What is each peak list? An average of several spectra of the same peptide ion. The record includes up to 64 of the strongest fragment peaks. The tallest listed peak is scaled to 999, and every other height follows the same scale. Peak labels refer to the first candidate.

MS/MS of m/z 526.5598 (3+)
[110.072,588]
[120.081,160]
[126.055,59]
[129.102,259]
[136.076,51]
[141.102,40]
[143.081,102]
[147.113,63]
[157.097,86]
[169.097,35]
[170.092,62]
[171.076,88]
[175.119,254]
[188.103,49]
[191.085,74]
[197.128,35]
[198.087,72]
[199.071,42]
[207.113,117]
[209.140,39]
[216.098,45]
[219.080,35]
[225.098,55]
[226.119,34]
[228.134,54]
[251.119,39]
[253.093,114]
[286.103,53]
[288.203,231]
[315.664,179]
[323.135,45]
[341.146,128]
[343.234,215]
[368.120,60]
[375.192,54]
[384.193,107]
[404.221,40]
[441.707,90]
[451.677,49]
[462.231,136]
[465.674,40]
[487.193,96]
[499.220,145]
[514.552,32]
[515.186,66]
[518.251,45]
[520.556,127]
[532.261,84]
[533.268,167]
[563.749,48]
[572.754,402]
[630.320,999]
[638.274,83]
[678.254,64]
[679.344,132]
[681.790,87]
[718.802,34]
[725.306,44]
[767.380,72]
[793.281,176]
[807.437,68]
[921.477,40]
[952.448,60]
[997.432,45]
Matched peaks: H immonium 110.072, F immonium 120.081, internal-PA-CO 141.102, internal-PA 169.097, y1 175.119, y3++ 188.103, internal-SM-CO 191.085, b2-H2O 198.087, b2-NH3 199.071, b2 216.098, internal-SM 219.080, internal-DH-CO 225.098, internal-DH 253.093, b3-NH3 286.103, y6++ 315.664, internal-DDH 368.120, y7++ 384.193, y8++ 441.707, y4 462.231, b8-H2O++ 465.674, y9++ 499.220, internal-FDDH 515.186, precursor-H2O+++ 520.556, y5 533.268, y10-H2O++ 563.749, y10++ 572.754, y6 630.320, y11++ 638.274, b6-H2O 678.254, y12++ 681.790, y13++ 725.306, y7 767.380, b7-H2O 793.281, y9 997.432
Candidate: QSSMFDDHPASAER (99%)
Formula: C64H96N20O25S
Calculated mass: 1576.6576 Da
Bond coverage: 12 of 13
Source protein: Metalloprotease LoiP (loiP, P25894)
Location: 225-238
Species: Escherichia coli
Residues the ladder does not order: A12-E13

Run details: Sample from Escherichia coli. For these spectra the fragmentation method was HCD.